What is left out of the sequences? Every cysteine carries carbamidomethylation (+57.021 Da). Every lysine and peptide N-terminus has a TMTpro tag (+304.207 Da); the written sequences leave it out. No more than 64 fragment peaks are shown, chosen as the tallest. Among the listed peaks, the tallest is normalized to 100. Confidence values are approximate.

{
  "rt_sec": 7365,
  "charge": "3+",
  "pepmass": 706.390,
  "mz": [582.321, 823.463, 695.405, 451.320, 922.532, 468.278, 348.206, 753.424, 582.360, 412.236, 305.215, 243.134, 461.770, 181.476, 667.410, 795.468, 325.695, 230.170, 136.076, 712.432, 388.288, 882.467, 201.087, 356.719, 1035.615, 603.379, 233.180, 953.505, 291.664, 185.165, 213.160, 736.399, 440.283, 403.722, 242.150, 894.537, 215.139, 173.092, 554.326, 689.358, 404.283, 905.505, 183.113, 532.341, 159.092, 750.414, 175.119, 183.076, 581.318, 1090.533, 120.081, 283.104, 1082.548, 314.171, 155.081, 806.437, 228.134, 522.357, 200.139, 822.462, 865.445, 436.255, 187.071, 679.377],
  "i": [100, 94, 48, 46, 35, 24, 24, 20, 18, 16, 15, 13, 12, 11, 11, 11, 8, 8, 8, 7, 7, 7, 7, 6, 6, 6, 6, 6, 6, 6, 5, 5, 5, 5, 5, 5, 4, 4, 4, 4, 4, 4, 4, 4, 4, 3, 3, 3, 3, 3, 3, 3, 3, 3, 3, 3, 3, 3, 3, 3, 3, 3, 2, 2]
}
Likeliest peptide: YNLQVLEAEGNMK (firm)
Mods: only the fixed ones
Molecular formula: C81[13C]14H155N19[15N]4O28S
Calculated mass: 2116.1484 Da
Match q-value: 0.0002
Source protein: FAD synthase (Flad1, Q8R123)
Residues: 361-373
Identified fragments:
imm Y: 136.076
internal EA-CO: 173.092
internal EA-H2O: 183.076
internal VL-CO: 185.165
internal EG: 187.071
internal NL-CO: 200.139
internal EA: 201.087
internal VL: 213.160
internal LE-CO: 215.139
internal NL: 228.134
internal LQ: 242.150
internal LE: 243.134
tag ion: 305.215
internal LEA: 314.171
a1: 440.283
y1: 451.320
b1: 468.278
a2: 554.326
b2: 582.321
y2: 582.360
a3: 667.410
y3-NH3: 679.377
b3: 695.405
y4-NH3: 736.399
y4: 753.424
a4: 795.468
b4-NH3: 806.437
b4: 823.463
y5-NH3: 865.445
y5: 882.467
a5: 894.537
b5-NH3: 905.505
b5: 922.532
y6: 953.505
b6: 1035.615
y7: 1082.548

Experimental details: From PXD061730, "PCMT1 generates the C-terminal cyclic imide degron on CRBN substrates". The study covers Homo sapiens and Mus musculus. The digesting enzyme was trypsin. Spectra were recorded on Orbitrap Eclipse using HCD fragmentation.